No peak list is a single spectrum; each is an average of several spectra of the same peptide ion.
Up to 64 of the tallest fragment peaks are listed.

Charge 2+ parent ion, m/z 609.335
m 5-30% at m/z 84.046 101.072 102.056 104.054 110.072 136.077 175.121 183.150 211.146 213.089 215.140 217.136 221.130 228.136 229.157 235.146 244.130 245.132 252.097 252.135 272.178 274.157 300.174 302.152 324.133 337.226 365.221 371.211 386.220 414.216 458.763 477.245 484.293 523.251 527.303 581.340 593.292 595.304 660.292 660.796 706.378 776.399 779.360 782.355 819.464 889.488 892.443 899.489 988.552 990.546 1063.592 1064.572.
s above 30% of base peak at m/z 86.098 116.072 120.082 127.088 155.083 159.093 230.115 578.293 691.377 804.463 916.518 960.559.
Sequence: [Carbamyl]-ALWLLTGSASR
How sure: near certain, 99%
Other possibilities: nothing close
PTMs: carbamylation on the N-terminus | Molecular formula: C54H88N16O16 | Intensity explained: 28% | Order not shown by the fragments: A1-L2, G7-S10
Assigned peaks: 175.121 y1 | 477.245 y5 | 578.293 y6 | 691.377 y7 | 804.463 y8 | 990.546 y9 | 228.136 b2 | 414.216 b3 | 527.303 b4 | 386.220 a3 | 86.098 imm L/I | 159.093 imm W

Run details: The origin of the sample is Escherichia coli. Fragmented using HCD.